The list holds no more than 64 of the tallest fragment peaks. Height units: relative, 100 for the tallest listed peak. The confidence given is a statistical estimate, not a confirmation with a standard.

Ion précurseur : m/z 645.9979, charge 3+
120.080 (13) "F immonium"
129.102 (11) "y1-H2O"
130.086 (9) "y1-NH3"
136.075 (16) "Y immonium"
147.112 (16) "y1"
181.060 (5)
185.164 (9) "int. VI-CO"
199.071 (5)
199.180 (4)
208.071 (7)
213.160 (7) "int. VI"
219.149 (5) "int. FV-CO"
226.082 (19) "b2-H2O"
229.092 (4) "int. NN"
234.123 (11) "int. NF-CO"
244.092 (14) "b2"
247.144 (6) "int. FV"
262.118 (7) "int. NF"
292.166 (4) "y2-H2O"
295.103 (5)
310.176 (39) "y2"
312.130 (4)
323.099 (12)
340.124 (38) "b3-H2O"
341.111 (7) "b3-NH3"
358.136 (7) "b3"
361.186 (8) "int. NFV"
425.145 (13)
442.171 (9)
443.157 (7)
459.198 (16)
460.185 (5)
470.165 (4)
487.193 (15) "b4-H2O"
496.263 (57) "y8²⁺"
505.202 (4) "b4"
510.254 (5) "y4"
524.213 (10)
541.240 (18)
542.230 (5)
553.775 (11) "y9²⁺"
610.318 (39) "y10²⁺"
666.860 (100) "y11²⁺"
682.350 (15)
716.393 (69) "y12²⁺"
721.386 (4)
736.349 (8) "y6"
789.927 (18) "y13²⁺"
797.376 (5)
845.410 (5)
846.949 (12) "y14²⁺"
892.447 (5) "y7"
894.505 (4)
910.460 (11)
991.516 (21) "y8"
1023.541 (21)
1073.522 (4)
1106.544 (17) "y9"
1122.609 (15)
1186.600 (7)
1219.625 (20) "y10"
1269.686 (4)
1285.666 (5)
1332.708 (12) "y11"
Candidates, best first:
* ENNFVILDVRPEAEYK: very high
Molecular formula: C87H134N22O28
Backbone bonds with an ion: 12 of 15
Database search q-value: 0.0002
Protein match: Rhodanese-like domain-containing protein 14, chloroplastic (At4g27700, Q94A65)
Location: 88-103
Protein's organism: Arabidopsis thaliana
Neutral mass: 1934.972 Da

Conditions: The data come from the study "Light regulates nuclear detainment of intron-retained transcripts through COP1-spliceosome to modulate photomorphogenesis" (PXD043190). Species of origin: Arabidopsis thaliana. Sample details: genotype: DCS3 overexpression (HA tag); treatment: immunoprecipitation bait DCS3 (HA tag). The proteins underwent trypsin digestion. Instrument used: Orbitrap Fusion. Fragmentation used: HCD.